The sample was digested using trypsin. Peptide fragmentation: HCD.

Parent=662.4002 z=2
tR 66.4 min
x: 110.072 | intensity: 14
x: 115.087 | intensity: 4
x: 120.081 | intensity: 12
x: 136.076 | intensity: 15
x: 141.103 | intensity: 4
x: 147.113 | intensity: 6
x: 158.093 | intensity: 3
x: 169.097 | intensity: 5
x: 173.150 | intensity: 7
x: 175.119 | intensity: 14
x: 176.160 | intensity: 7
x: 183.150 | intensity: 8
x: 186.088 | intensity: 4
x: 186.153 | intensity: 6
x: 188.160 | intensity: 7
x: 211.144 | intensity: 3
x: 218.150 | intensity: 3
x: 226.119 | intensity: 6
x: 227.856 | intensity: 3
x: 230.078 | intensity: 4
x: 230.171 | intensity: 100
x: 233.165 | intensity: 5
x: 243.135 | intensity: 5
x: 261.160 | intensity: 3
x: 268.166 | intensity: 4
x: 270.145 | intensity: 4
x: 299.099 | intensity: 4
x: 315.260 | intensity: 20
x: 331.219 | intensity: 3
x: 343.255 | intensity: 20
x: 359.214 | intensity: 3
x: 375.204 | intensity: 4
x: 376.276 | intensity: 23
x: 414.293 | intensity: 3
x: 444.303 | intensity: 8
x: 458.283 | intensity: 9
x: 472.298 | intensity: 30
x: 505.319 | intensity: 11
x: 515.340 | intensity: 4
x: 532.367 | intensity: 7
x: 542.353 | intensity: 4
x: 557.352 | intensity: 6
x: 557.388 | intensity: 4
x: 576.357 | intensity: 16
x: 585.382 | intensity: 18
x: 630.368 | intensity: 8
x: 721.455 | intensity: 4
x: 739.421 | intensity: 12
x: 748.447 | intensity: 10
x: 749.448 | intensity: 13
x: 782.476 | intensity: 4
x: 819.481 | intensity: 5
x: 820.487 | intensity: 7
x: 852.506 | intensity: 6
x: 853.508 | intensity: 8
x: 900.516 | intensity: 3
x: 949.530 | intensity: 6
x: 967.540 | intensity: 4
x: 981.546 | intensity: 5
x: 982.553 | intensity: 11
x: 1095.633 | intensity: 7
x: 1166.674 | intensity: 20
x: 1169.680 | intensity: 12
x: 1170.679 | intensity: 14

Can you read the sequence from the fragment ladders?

The precursor, m/z 662.4002 with charge state 2+, has neutral mass 1322.786 Da.

The y ions, taken from the C-terminus, build up from water plus a proton (19.018):
y1 376.276: +357.258 = K(+229.16)
y2 505.319: +129.043 = E
y3 576.357: +71.038 = A
y4 739.421: +163.064 = Y
y5 852.506: +113.085 = L/I
y6 981.546: +129.040 = E
Step from the final y ion to the whole peptide (MH+): 342.25 = L/I with the terminal +229.16

b ions: N-terminus first, starting mass one proton (1.007):
b1 343.255: +342.248 = L/I with the terminal +229.16
b2 472.298: +129.043 = E
b3 585.382: +113.084 = L/I
b4 748.447: +163.065 = Y
b5 819.481: +71.034 = A
Last b ion to MH+ minus water: 486.30 = a gap consistent with E + K(+229.16)

The peptide that matches is [TMT6plex]-IELYAEK[TMT6plex], with a calculated mass of 1322.785 Da. Caveat: nothing in these steps tells L from I.

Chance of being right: 0.99
Assigned peaks: 136.076 imm Y, 230.171 intact tag, 315.260 a1, 343.255 b1, 376.276 y1, 444.303 a2, 472.298 b2, 505.319 y2, 557.388 a3, 576.357 y3, 585.382 b3, 739.421 y4, 748.447 b4, 819.481 b5, 852.506 y5, 981.546 y6